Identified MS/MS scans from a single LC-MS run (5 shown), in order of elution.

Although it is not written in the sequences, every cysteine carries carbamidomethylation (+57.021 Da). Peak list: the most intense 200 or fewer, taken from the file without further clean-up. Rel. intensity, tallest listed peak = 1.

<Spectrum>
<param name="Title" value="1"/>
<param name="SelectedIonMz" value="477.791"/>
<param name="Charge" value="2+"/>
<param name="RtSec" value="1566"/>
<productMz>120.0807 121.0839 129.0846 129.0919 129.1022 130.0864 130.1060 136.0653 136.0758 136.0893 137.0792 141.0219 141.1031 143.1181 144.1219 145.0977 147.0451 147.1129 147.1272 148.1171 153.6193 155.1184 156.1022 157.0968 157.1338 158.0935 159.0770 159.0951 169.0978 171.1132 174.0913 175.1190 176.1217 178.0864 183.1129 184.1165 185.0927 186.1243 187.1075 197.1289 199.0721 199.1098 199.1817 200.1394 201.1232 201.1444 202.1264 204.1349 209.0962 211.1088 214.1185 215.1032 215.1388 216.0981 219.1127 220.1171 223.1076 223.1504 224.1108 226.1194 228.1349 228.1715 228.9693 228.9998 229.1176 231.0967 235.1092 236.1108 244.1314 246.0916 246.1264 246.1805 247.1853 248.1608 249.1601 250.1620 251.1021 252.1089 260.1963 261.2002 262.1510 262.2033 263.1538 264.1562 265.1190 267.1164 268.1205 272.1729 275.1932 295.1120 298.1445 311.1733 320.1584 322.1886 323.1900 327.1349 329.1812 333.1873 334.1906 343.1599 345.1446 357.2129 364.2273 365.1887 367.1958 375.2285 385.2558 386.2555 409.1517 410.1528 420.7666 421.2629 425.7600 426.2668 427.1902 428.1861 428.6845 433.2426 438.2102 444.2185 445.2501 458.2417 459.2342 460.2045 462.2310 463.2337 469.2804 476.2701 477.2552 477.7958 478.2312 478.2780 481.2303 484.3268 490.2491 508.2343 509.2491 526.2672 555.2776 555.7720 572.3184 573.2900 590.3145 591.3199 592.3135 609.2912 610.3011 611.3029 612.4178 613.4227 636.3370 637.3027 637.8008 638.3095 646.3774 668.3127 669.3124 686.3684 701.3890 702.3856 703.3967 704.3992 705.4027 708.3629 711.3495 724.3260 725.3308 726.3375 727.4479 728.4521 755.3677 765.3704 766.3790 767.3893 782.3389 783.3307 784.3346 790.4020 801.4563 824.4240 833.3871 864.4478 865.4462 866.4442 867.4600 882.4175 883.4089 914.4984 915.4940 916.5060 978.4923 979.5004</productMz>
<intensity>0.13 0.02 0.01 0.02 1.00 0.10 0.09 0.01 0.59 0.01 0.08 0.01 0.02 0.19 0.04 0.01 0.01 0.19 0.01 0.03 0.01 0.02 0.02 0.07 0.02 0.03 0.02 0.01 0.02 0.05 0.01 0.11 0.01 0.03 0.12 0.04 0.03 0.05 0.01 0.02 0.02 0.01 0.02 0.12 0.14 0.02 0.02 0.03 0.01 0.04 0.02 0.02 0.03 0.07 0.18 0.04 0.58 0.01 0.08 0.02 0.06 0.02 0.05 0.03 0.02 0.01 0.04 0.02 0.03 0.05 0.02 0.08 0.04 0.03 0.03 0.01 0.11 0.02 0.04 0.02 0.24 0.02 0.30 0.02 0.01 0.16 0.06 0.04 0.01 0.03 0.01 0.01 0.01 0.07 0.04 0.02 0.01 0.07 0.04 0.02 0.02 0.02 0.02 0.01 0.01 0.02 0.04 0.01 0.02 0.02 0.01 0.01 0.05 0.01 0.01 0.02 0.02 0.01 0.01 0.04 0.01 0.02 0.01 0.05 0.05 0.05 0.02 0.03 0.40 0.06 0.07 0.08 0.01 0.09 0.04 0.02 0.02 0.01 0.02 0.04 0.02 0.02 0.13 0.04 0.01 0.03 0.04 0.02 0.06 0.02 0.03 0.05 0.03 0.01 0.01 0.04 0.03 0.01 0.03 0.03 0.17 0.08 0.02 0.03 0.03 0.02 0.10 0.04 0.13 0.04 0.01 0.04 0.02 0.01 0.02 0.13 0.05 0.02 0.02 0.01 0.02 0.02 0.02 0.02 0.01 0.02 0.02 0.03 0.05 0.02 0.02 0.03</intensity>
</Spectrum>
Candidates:
1. NLDKVIPR (0.90)
Theoretical neutral mass: 953.5658 Da
Bonds covered: 7 of 7
Precursor neutral mass: 953.567 Da
Residues whose order the peaks leave open: none
Ion assignments:
| m/z | ion |
|---|---|
| 158.0935 | y1-NH3 |
| 175.1190 | y1 |
| 176.1217 | y1 M+1 |
| 200.1394 | a2 |
| 201.1444 | a2 M+1 |
| 211.1088 | b2-NH3 |
| 228.1349 | b2 |
| 272.1729 | y2 |
| 343.1599 | b3 |
| 364.2273 | y6 2+ |
| 385.2558 | y3 |
| 386.2555 | y3 M+1 |
| 420.7666 | y7 2+ |
| 469.2804 | parent-NH3 2+ |
| 484.3268 | y4 |
| 612.4178 | y5 |
| 613.4227 | y5 M+1 |
| 727.4479 | y6 |
| 728.4521 | y6 M+1 |

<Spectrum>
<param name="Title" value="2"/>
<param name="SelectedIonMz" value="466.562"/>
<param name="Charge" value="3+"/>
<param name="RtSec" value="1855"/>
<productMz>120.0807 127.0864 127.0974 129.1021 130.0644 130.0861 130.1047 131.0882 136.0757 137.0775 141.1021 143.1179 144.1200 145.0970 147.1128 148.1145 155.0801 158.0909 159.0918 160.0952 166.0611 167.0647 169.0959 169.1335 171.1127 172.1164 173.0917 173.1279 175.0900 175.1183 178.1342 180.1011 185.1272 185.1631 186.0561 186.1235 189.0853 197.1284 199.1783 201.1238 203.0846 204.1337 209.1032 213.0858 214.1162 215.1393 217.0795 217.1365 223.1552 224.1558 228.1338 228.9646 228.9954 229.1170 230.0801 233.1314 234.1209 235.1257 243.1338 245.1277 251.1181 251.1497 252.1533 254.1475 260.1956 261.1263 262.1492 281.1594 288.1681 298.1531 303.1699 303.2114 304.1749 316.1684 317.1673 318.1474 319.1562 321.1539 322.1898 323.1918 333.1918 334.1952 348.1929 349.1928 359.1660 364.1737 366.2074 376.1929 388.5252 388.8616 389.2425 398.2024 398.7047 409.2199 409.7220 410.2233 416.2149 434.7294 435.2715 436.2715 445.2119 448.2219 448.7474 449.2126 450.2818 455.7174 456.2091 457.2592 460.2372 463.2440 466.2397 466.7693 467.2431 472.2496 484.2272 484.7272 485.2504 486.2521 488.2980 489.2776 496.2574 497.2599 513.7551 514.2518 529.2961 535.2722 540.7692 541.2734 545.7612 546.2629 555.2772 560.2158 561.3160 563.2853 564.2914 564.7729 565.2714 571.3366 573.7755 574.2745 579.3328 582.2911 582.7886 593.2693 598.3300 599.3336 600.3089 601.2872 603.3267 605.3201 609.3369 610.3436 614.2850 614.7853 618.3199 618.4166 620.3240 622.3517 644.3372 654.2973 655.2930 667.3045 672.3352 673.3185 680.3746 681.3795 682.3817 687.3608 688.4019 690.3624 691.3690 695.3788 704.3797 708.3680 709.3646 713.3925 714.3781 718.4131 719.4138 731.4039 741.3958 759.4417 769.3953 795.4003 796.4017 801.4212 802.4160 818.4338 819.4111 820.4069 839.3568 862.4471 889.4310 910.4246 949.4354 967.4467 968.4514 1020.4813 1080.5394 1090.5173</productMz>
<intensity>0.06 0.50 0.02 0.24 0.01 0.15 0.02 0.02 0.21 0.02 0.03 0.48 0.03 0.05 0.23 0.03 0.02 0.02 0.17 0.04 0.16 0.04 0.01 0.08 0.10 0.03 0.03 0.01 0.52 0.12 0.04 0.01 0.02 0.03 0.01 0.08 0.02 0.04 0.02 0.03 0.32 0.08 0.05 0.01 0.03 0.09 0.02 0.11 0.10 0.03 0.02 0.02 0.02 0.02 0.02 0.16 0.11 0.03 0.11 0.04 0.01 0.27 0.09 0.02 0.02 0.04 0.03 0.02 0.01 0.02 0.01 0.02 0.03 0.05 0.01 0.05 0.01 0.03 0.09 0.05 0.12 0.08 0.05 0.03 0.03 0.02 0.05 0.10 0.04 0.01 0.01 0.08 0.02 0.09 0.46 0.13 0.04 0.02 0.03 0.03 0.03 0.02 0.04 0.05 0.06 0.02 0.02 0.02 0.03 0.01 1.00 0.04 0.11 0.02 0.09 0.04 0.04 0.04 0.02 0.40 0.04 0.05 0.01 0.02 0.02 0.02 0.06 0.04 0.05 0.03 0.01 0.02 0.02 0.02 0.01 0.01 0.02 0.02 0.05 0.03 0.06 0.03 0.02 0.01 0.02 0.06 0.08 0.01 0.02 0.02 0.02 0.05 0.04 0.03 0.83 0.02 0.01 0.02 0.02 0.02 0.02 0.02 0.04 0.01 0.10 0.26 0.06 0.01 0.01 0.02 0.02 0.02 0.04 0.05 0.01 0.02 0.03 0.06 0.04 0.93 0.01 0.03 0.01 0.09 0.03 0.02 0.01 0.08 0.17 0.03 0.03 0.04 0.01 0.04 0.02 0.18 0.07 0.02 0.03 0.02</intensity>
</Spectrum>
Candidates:
1. GIM[Oxidation]LGDSEEFRK (0.99)
Theoretical neutral mass: 1396.6657 Da
Bonds covered: 9 of 11
Precursor neutral mass: 1396.664 Da
Residues whose order the peaks leave open: G1-I2
Ion assignments:
| m/z | ion |
|---|---|
| 120.0807 | immonium F |
| 129.1021 | y1-H2O |
| 130.0861 | y1-NH3 |
| 130.1047 | y1-H2O M+1 |
| 131.0882 | y1-NH3 M+1 |
| 143.1179 | a2 |
| 144.1200 | a2 M+1 |
| 147.1128 | y1 |
| 148.1145 | y1 M+1 |
| 171.1127 | b2 |
| 172.1164 | b2 M+1 |
| 254.1475 | b3-CH4SO |
| 281.1594 | y4-H2O 2+ |
| 303.2114 | y2 |
| 318.1474 | b3 |
| 398.2024 | y6 2+ |
| 398.7047 | y6 2+ M+1 |
| 450.2818 | y3 |
| 455.7174 | y7 2+ |
| 484.2272 | y8 2+ |
| 484.7272 | y8 2+ M+1 |
| 540.7692 | y9 2+ |
| 541.2734 | y9 2+ M+1 |
| 561.3160 | y4-H2O |
| 582.2911 | y10-CH4SO 2+ |
| 582.7886 | y10-CH4SO 2+ M+1 |
| 614.2850 | y10 2+ |
| 614.7853 | y10 2+ M+1 |
| 690.3624 | y5-H2O |
| 691.3690 | y5-H2O M+1 |
| 708.3680 | y5 |
| 795.4003 | y6 |
| 796.4017 | y6 M+1 |
| 910.4246 | y7 |
| 949.4354 | y8-H2O |
| 967.4467 | y8 |
| 968.4514 | y8 M+1 |
| 1080.5394 | y9 |

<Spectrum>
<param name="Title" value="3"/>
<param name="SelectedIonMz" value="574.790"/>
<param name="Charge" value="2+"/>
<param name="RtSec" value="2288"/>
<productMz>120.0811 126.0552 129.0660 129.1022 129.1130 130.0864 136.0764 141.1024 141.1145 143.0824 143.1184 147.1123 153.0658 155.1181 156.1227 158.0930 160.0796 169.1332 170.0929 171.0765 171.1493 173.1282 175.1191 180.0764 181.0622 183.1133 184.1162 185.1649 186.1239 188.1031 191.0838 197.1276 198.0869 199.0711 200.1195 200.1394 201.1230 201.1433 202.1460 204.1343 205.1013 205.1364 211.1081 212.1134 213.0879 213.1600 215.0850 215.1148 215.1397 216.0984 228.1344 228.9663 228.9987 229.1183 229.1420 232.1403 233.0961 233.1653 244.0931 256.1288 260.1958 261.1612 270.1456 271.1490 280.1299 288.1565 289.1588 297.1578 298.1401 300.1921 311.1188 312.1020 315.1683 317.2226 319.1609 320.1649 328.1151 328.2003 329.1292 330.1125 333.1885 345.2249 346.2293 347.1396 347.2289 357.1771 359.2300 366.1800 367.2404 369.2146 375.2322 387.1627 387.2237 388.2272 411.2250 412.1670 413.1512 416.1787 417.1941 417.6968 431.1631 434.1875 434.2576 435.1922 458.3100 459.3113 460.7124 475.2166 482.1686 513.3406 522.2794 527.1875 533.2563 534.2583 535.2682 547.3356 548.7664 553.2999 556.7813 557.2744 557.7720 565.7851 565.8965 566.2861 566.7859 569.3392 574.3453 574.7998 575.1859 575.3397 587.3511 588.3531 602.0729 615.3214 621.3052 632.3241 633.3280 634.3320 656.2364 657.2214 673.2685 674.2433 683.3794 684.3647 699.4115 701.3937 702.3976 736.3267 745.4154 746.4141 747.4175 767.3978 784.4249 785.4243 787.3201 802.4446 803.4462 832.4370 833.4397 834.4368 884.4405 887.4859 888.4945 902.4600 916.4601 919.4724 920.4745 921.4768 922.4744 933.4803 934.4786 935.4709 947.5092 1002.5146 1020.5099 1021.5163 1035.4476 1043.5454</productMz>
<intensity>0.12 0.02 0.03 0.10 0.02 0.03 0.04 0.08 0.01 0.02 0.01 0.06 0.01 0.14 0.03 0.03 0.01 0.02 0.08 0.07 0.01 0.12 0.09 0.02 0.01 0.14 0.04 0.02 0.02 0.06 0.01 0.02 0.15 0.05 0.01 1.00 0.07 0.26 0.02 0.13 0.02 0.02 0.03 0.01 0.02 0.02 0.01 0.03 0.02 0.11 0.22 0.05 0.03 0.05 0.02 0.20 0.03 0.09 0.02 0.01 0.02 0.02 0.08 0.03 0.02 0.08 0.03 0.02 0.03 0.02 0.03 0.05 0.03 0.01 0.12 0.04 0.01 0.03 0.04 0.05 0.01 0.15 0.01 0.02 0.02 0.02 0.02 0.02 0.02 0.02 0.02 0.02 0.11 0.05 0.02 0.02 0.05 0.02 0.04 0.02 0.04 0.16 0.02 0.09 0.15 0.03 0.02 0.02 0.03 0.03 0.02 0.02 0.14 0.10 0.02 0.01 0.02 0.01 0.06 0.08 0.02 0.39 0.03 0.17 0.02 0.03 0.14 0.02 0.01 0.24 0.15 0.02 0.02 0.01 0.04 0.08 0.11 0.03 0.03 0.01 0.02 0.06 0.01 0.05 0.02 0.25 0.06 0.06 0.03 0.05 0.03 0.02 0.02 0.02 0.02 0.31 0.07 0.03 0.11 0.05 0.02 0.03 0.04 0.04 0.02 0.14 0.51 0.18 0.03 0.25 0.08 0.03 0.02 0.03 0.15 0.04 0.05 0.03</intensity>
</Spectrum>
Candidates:
1. QSMTNELLGR (0.99)
Theoretical neutral mass: 1147.5656 Da
Bonds covered: 9 of 9
Precursor neutral mass: 1147.565 Da
Residues whose order the peaks leave open: none
Ion assignments:
| m/z | ion |
|---|---|
| 129.1130 | immonium R |
| 158.0930 | y1-NH3 |
| 175.1191 | y1 |
| 188.1031 | a2 |
| 198.0869 | b2-H2O |
| 199.0711 | b2-NH3 |
| 215.1148 | y2-NH3 |
| 216.0984 | b2 |
| 232.1403 | y2 |
| 328.2003 | y3-NH3 |
| 329.1292 | b3-H2O |
| 330.1125 | b3-NH3 |
| 345.2249 | y3 |
| 346.2293 | y3 M+1 |
| 347.1396 | b3 |
| 357.1771 | internal NEL |
| 431.1631 | b4-NH3 |
| 458.3100 | y4 |
| 459.3113 | y4 M+1 |
| 565.7851 | parent-H2O 2+ |
| 566.2861 | parent-H2O 2+ M+1 |
| 566.7859 | parent-H2O 2+ M+2 |
| 569.3392 | y5-H2O |
| 587.3511 | y5 |
| 588.3531 | y5 M+1 |
| 673.2685 | b6-H2O |
| 674.2433 | b6-NH3 |
| 683.3794 | y6-H2O |
| 684.3647 | y6-NH3 |
| 701.3937 | y6 |
| 702.3976 | y6 M+1 |
| 784.4249 | y7-H2O |
| 785.4243 | y7-NH3 |
| 802.4446 | y7 |
| 803.4462 | y7 M+1 |
| 916.4601 | y8-NH3 |
| 933.4803 | y8 |
| 934.4786 | y8 M+1 |
| 1002.5146 | y9-H2O |
| 1020.5099 | y9 |
| 1021.5163 | y9 M+1 |

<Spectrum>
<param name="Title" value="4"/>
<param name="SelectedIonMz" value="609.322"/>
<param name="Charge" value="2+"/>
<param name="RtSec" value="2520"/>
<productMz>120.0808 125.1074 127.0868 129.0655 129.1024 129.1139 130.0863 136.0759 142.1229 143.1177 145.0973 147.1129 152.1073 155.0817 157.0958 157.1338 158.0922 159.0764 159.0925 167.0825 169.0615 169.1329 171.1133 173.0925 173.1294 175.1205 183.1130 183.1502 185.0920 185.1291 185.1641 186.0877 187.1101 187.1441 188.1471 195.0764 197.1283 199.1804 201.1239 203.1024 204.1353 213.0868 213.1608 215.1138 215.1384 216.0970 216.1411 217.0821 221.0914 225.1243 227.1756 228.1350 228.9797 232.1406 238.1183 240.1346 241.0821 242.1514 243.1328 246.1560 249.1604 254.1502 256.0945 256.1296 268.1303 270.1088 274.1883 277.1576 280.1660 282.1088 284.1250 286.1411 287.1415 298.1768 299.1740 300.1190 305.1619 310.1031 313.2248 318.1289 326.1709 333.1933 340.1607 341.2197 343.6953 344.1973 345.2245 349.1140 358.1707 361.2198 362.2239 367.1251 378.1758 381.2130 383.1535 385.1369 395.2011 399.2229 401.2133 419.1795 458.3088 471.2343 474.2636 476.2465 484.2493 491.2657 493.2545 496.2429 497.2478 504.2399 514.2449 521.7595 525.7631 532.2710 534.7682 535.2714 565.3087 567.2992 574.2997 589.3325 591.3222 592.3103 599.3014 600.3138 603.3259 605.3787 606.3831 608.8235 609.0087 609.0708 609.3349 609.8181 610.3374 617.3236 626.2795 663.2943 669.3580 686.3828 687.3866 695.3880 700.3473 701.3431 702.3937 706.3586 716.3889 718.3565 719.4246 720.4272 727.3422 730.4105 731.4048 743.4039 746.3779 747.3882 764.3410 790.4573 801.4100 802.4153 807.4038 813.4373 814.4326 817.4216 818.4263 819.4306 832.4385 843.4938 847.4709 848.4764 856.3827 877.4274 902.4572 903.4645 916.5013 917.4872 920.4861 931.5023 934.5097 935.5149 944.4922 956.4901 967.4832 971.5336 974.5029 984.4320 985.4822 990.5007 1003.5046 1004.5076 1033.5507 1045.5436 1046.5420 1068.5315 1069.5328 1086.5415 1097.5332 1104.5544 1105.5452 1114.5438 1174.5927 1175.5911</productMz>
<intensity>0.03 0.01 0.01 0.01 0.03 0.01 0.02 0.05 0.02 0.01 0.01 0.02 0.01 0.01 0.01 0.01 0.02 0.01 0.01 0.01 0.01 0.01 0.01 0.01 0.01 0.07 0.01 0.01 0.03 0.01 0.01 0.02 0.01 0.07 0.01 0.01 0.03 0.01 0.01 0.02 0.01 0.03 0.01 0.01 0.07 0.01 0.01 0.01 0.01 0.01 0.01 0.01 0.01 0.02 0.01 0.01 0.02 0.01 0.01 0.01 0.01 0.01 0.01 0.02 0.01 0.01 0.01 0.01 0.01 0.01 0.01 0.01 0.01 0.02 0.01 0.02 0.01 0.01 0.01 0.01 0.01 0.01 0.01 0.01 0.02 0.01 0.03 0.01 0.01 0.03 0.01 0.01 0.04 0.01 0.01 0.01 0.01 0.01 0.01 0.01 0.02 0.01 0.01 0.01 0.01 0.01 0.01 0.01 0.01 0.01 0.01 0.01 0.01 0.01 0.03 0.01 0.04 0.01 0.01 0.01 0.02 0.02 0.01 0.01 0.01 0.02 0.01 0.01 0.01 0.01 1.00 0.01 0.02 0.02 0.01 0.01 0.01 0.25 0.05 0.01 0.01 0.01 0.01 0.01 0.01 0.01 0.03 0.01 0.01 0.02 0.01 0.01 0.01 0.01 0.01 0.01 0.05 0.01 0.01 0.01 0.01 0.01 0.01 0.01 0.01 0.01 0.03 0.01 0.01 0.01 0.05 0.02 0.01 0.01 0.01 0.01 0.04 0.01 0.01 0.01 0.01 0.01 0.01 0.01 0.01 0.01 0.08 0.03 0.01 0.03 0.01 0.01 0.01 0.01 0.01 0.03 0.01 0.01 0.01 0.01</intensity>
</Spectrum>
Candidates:
1. LTTTDPLDSVR (0.99)
Theoretical neutral mass: 1216.6299 Da
Bonds covered: 10 of 10
Precursor neutral mass: 1216.629 Da
Residues whose order the peaks leave open: none
Ion assignments:
| m/z | ion |
|---|---|
| 129.1139 | immonium R |
| 158.0922 | y1-NH3 |
| 175.1205 | y1 |
| 185.0920 | internal DP-CO |
| 187.1441 | a2 |
| 188.1471 | a2 M+1 |
| 197.1283 | b2-H2O |
| 203.1024 | internal TT |
| 213.0868 | internal DP |
| 215.1384 | b2 |
| 216.1411 | b2 M+1 |
| 217.0821 | internal TD |
| 274.1883 | y2 |
| 298.1768 | b3-H2O |
| 300.1190 | internal TTD-H2O |
| 318.1289 | internal TTD |
| 326.1709 | internal DPL |
| 343.6953 | y6 2+ |
| 344.1973 | y6 2+ M+1 |
| 361.2198 | y3 |
| 362.2239 | y3 M+1 |
| 399.2229 | b4-H2O |
| 401.2133 | y7 2+ |
| 419.1795 | internal TTTD |
| 476.2465 | y4 |
| 493.2545 | y9-H2O 2+ |
| 589.3325 | y5 |
| 600.3138 | parent-H2O 2+ |
| 669.3580 | y6-NH3 |
| 686.3828 | y6 |
| 687.3866 | y6 M+1 |
| 801.4100 | y7 |
| 802.4153 | y7 M+1 |
| 902.4572 | y8 |
| 903.4645 | y8 M+1 |
| 1003.5046 | y9 |
| 1004.5076 | y9 M+1 |
| 1086.5415 | y10-H2O |
| 1104.5544 | y10 |

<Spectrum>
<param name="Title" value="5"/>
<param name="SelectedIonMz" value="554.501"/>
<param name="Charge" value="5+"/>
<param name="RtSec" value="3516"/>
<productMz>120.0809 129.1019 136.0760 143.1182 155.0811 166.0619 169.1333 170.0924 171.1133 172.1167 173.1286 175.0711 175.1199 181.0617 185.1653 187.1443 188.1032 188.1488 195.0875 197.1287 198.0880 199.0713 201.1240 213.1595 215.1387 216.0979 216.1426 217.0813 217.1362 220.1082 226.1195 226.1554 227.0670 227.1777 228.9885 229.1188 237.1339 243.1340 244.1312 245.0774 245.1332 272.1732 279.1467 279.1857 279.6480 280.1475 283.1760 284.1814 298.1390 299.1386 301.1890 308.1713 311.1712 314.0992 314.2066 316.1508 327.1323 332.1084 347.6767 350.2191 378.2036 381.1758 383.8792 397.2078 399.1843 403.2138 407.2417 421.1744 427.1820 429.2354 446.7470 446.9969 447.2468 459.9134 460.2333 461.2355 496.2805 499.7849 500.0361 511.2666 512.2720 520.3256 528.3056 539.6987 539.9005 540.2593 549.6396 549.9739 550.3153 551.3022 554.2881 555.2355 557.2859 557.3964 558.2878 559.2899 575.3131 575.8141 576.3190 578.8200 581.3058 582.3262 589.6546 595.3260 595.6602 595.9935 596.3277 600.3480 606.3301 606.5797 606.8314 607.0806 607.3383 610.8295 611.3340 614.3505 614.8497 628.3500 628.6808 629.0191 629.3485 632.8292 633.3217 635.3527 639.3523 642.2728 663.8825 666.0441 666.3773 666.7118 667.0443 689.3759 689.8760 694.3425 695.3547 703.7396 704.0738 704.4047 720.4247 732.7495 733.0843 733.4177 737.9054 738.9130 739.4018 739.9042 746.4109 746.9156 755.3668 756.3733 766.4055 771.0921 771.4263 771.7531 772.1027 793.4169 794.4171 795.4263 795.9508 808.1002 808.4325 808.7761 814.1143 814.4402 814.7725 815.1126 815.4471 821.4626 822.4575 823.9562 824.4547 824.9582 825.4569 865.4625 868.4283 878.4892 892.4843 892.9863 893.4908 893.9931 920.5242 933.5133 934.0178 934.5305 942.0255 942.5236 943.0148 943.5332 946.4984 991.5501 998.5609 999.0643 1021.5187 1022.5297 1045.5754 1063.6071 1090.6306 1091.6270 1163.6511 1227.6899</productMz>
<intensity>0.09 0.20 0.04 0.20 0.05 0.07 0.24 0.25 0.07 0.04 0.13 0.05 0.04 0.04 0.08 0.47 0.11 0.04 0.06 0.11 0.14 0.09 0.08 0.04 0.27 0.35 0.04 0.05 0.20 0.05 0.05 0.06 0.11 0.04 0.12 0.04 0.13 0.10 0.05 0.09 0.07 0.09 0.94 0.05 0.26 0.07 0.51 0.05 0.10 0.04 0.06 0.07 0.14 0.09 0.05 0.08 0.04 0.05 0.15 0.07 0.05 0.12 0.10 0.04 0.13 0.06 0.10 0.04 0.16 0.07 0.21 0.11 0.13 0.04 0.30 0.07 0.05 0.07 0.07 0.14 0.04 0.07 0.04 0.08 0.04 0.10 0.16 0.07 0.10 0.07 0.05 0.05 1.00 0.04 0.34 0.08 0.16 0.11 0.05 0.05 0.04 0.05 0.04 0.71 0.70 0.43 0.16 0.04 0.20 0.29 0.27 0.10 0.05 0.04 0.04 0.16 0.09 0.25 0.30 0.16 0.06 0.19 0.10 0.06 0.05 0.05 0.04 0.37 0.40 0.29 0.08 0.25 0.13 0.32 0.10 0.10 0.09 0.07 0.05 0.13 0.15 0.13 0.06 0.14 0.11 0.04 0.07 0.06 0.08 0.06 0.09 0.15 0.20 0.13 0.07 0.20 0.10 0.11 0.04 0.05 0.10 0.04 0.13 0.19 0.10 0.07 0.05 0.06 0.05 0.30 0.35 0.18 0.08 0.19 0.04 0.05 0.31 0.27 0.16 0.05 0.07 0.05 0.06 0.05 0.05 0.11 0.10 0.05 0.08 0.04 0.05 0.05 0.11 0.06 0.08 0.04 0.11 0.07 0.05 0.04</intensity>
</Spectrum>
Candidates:
1. GGTIEDSILVHGLVLDKEVVHPGMPR (0.99)
Theoretical neutral mass: 2767.4691 Da
Bonds covered: 22 of 25
Precursor neutral mass: 2767.469 Da
Residues whose order the peaks leave open: G1-T3, G12-L13
Ion assignments:
| m/z | ion |
|---|---|
| 143.1182 | internal GL-CO |
| 155.0811 | internal PG |
| 171.1133 | internal GL |
| 173.1286 | internal SI-CO |
| 175.1199 | y1 |
| 185.1653 | internal LV-CO |
| 187.1443 | internal TI-CO |
| 188.1032 | a3 |
| 188.1488 | internal TI-CO M+1 |
| 195.0875 | internal HG |
| 197.1287 | internal TI-H2O |
| 198.0880 | b3-H2O |
| 201.1240 | internal SI |
| 213.1595 | internal LV |
| 215.1387 | internal TI |
| 216.0979 | b3 |
| 216.1426 | internal TI M+1 |
| 217.0813 | internal ED-CO |
| 227.0670 | internal ED-H2O |
| 227.1777 | internal IL |
| 229.1188 | internal LD |
| 237.1339 | internal VH |
| 243.1340 | internal IE |
| 244.1312 | internal DK |
| 245.0774 | internal ED |
| 272.1732 | y2 |
| 279.1467 | y5 2+ |
| 279.6480 | y5 2+ M+1 |
| 280.1475 | y5 2+ M+2 |
| 298.1390 | internal DSI-H2O |
| 308.1713 | internal HGL |
| 311.1712 | b4-H2O |
| 314.0992 | internal EDS-H2O |
| 314.2066 | internal SIL |
| 316.1508 | internal DSI |
| 332.1084 | internal EDS |
| 347.6767 | y6 2+ |
| 350.2191 | internal LVH |
| 383.8792 | y10 3+ |
| 397.2078 | y7 2+ |
| 403.2138 | y3 |
| 407.2417 | internal LVHG |
| 429.2354 | internal DSIL |
| 446.7470 | y8 2+ |
| 447.2468 | y8 2+ M+1 |
| 459.9134 | y12 3+ |
| 460.2333 | y4 |
| 461.2355 | y4 M+1 |
| 511.2666 | y9 2+ |
| 540.2593 | y5-NH3 |
| 549.6396 | y15 3+ |
| 549.9739 | y15 3+ M+1 |
| 557.2859 | y5 |
| 558.2878 | y5 M+1 |
| 559.2899 | y5 M+2 |
| 575.3131 | y10 2+ |
| 575.8141 | y10 2+ M+1 |
| 576.3190 | y10 2+ M+2 |
| 581.3058 | b12-H2O 2+ |
| 595.3260 | y16 3+ |
| 595.6602 | y16 3+ M+1 |
| 595.9935 | y16 3+ M+2 |
| 596.3277 | y16 3+ M+3 |
| 628.3500 | y17 3+ |
| 628.6808 | y17 3+ M+1 |
| 629.0191 | y17 3+ M+2 |
| 629.3485 | y17 3+ M+3 |
| 632.8292 | y11 2+ |
| 642.2728 | b7-H2O |
| 666.0441 | y18 3+ |
| 666.3773 | y18 3+ M+1 |
| 666.7118 | y18 3+ M+2 |
| 667.0443 | y18 3+ M+3 |
| 689.3759 | y12 2+ |
| 689.8760 | y12 2+ M+1 |
| 694.3425 | y6 |
| 703.7396 | y19 3+ |
| 704.0738 | y19 3+ M+1 |
| 704.4047 | y19 3+ M+2 |
| 732.7495 | y20 3+ |
| 733.0843 | y20 3+ M+1 |
| 733.4177 | y20 3+ M+2 |
| 738.9130 | y13 2+ |
| 755.3668 | b8-H2O |
| 756.3733 | b8-H2O M+1 |
| 771.0921 | y21 3+ |
| 771.4263 | y21 3+ M+1 |
| 793.4169 | y7 |
| 794.4171 | y7 M+1 |
| 814.1143 | y22 3+ |
| 823.9562 | y15 2+ |
| 824.4547 | y15 2+ M+1 |
| 824.9582 | y15 2+ M+2 |
| 825.4569 | y15 2+ M+3 |
| 865.4625 | b25 3+ |
| 892.4843 | y8 |
| 893.4908 | y8 M+1 |
| 933.5133 | y17-NH3 2+ |
| 934.0178 | y17-NH3 2+ M+1 |
| 942.0255 | y17 2+ |
| 998.5609 | y18 2+ |
| 999.0643 | y18 2+ M+1 |
| 1021.5187 | y9 |
| 1022.5297 | y9 M+1 |

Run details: Sample details: organism: Metallosphaera javensis and Candidatus Micrarchaeota ARM-1; material: whole cells; treatment: co-culture with symbiont ARM-1. The proteins had been digested by trypsin. Fragmentation was carried out by HCD, with Orbitrap Exploris 480 as the instrument.